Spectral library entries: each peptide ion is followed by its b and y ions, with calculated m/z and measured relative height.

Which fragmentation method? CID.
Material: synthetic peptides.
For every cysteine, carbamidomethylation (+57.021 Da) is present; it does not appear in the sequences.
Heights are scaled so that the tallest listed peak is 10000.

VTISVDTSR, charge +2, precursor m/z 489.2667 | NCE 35
175.119  77 [y1]
201.123  2815 [b2]
262.151  247 [y2]
289.151  21 [y5^2]
314.207  238 [b3]
332.667  15 [y6^2]
363.199  665 [y3]
389.209  4121 [y7^2]
401.239  1324 [b4]
439.733  699 [y8^2]
478.226  3987 [y4]
500.308  546 [b5]
577.294  3535 [y5]
615.335  409 [b6]
664.326  9150 [y6]
716.383  116 [b7]
777.410  10000 [y7]
803.415  42 [b8]
878.458  707 [y8]

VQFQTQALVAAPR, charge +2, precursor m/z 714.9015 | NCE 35
228.134  1213 [b2]
272.172  4275 [y2]
343.209  8799 [y3]
349.221  62 [y7^2]
375.203  805 [b3]
414.246  9517 [y4]
463.775  529 [y9^2]
503.261  832 [b4]
513.314  7192 [y5]
527.804  358 [y10^2]
601.338  4307 [y11^2]
604.309  1064 [b5]
626.398  3093 [y6]
665.367  674 [y12^2]
697.436  5957 [y7]
732.367  914 [b6]
803.405  1295 [b7]
825.494  2910 [y8]
916.489  4622 [b8]
926.542  3323 [y9]
1015.557  7070 [b9]
1054.600  2466 [y10]
1086.594  10000 [b10]
1157.631  6543 [b11]
1201.669  7749 [y11]
1254.684  347 [b12]
1329.727  75 [y12]

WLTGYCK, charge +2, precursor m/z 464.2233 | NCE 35
147.113  49 [y1]
264.118  1 [y4^2]
300.171  2839 [b2]
307.143  89 [y2]
314.642  36 [y5^2]
401.218  594 [b3]
458.240  12 [b4]
470.207  97 [y3]
527.228  1170 [y4]
621.303  41 [b5]
628.276  10000 [y5]
741.360  659 [y6]
781.334  149 [b6]

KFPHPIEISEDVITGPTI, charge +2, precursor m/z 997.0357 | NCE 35
330.202  1392 [y3]
373.223  51 [b3]
387.224  955 [y4]
488.271  2583 [y5]
510.282  1516 [b4]
525.293  22 [b9^2]
601.356  1141 [y6]
607.335  53 [b5]
647.327  155 [b11^2]
696.862  413 [b12^2]
700.424  628 [y7]
720.419  898 [b6]
753.404  1026 [b13^2]
803.927  2808 [b14^2]
815.451  348 [y8]
832.438  2957 [b15^2]
849.462  1281 [b7]
859.454  1216 [y16^2]
880.965  1512 [b16^2]
931.488  5942 [b17^2]
932.988  383 [y17^2]
944.494  531 [y9]
962.546  2600 [b8]
1031.526  822 [y10]
1049.578  388 [b9]
1144.610  398 [y11]
1178.620  748 [b10]
1273.652  243 [y12]
1293.647  1838 [b11]
1386.736  61 [y13]
1392.716  2856 [b12]
1483.789  1076 [y14]
1505.800  10000 [b13]
1606.848  3245 [b14]
1620.848  178 [y15]
1663.869  2812 [b15]
1717.901  293 [y16]
1864.969  12 [y17]

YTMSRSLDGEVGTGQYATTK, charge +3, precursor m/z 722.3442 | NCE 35
248.160  603 [y2]
265.118  518 [b2]
292.158  490 [y5^2]
320.150  1554 [b5^2]
349.208  2039 [y3]
356.187  486 [y6^2]
384.698  280 [y7^2]
396.159  316 [b3]
420.208  1064 [b7^2]
420.245  1064 [y4]
435.222  920 [y8^2]
463.733  1469 [y9^2]
477.721  589 [b8^2]
483.191  951 [b4]
506.232  682 [b9^2]
513.267  3765 [y10^2]
570.753  4370 [b10^2]
577.788  1438 [y11^2]
583.309  2446 [y5]
606.299  2354 [y12^2]
620.287  7666 [b11^2]
648.798  1903 [b12^2]
663.812  1195 [y13^2]
699.322  3035 [b13^2]
711.367  3428 [y6]
726.324  88 [b6]
727.833  36 [b14^2]
768.389  5669 [y7]
791.862  1864 [b15^2]
839.408  1212 [b7]
869.436  3623 [y8]
873.394  1219 [b16^2]
885.437  741 [y17^2]
908.912  7529 [b17^2]
926.458  10000 [y9]
950.957  2163 [y18^2]
954.435  2913 [b8]
959.436  1086 [b18^2]
1001.481  1100 [y19^2]
1009.960  895 [b19^2]
1011.456  974 [b9]
1025.526  1931 [y10]
1140.499  3413 [b10]
1154.569  334 [y11]
1211.590  113 [y12]
1239.567  1952 [b11]
1296.589  441 [b12]
1454.658  118 [b14]

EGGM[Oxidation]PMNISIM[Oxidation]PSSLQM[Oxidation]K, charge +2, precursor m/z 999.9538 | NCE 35
294.148  137 [y2]
391.128  423 [b4]
422.207  307 [y3]
488.181  41 [b5]
535.291  435 [y4]
577.283  33 [y10^2]
619.221  407 [b6]
622.323  1148 [y5]
690.847  99 [y12^2]
709.355  204 [y6]
733.264  376 [b7]
756.367  261 [y13^2]
804.893  1888 [y14^2]
806.408  10000 [y7]
846.348  1775 [b8]
933.380  426 [b9]
935.432  478 [y17^2]
953.443  6533 [y8]
1046.464  1165 [b10]
1066.527  1144 [y9]
1153.559  7871 [y10]
1193.500  2290 [b11]
1266.643  1877 [y11]
1290.553  93 [b12]
1377.585  345 [b13]
1380.686  1667 [y12]
1464.617  223 [b14]
1511.727  272 [y13]
1577.701  305 [b15]
1608.779  2366 [y14]
1705.759  251 [b16]
1755.815  30 [y15]
1852.795  37 [b17]

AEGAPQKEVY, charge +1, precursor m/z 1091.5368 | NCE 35
329.146  68 [b4]
410.192  6 [y3]
426.198  81 [b5]
538.287  748 [y4]
554.257  641 [b6]
666.346  45 [y5]
682.352  1012 [b7]
763.398  5781 [y6]
811.394  3188 [b8]
834.436  306 [y7]
891.457  1848 [y8]
910.463  10000 [b9]
1020.500  115 [y9]

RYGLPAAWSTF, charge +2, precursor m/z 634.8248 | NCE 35
267.134  2712 [y2]
294.169  121 [b5^2]
320.172  132 [b2]
354.166  2037 [y3]
365.206  74 [b7^2]
377.193  110 [b3]
458.245  952 [b8^2]
490.277  3708 [b4]
501.761  3965 [b9^2]
540.245  2104 [y4]
552.285  10000 [b10^2]
611.282  843 [y5]
658.367  952 [b6]
682.320  87 [y6]
729.404  3350 [b7]
779.372  3064 [y7]
892.456  84 [y8]
915.484  5610 [b8]
949.478  139 [y9]
1002.516  3452 [b9]
1103.563  739 [b10]

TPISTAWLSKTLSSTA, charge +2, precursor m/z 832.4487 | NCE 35
278.135  515 [y3]
312.192  681 [b3]
365.167  622 [y4]
399.224  955 [b4]
454.258  256 [y9^2]
478.251  1746 [y5]
500.271  1055 [b5]
543.303  2090 [b10^2]
547.298  464 [y10^2]
571.309  2057 [b6]
579.298  1576 [y6]
593.827  847 [b11^2]
633.340  424 [y12^2]
650.369  1113 [b12^2]
693.885  2303 [b13^2]
707.393  4685 [y7]
733.398  1567 [y14^2]
737.401  3142 [b14^2]
757.388  5371 [b7]
781.925  1709 [y15^2]
787.925  4514 [b15^2]
794.425  10000 [y8]
870.472  4067 [b8]
907.509  4678 [y9]
957.504  1285 [b9]
1085.599  2683 [b10]
1093.589  6479 [y10]
1164.626  2476 [y11]
1186.647  2727 [b11]
1265.674  1422 [y12]
1299.731  4839 [b12]
1352.706  2289 [y13]
1386.763  2729 [b13]
1465.790  218 [y14]
1473.795  1157 [b14]
1562.842  34 [y15]

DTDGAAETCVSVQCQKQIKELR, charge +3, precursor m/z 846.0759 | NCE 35
273.174  9 [y4^2]
288.203  379 [y2]
329.716  13 [y5^2]
332.109  64 [b3]
389.130  149 [b4]
393.745  57 [y6^2]
417.246  111 [y3]
457.793  57 [y7^2]
460.167  595 [b5]
531.205  324 [b6]
545.341  227 [y4]
601.837  320 [y9^2]
658.425  158 [y5]
660.247  365 [b7]
665.867  442 [y10^2]
715.401  388 [y11^2]
758.917  2074 [y12^2]
761.295  296 [b8]
786.483  174 [y6]
808.451  2317 [y13^2]
888.466  2203 [y14^2]
914.578  52 [y7]
921.325  96 [b9]
938.990  5771 [y15^2]
939.901  1573 [b17^2]
996.443  119 [b18^2]
1003.512  6064 [y16^2]
1020.394  129 [b10]
1039.030  10000 [y17^2]
1074.549  1454 [y18^2]
1103.059  1967 [y19^2]
1107.426  124 [b11]
1125.012  1028 [b20^2]
1160.573  2671 [y20^2]
1181.554  86 [b21^2]
1202.667  53 [y9]
1206.494  32 [b12]
1330.726  51 [y10]
1334.553  26 [b13]
1429.794  17 [y11]
1494.583  5 [b14]
1516.826  28 [y12]
1622.642  2 [b15]
1750.737  8 [b16]

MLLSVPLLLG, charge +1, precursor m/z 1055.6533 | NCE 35
512.344  10000 [y5]
544.316  907 [b5]
611.413  785 [y6]
641.369  353 [b6]
698.445  721 [y7]
754.453  1427 [b7]
811.529  341 [y8]
867.537  3945 [b8]
924.613  894 [y9]
980.621  8945 [b9]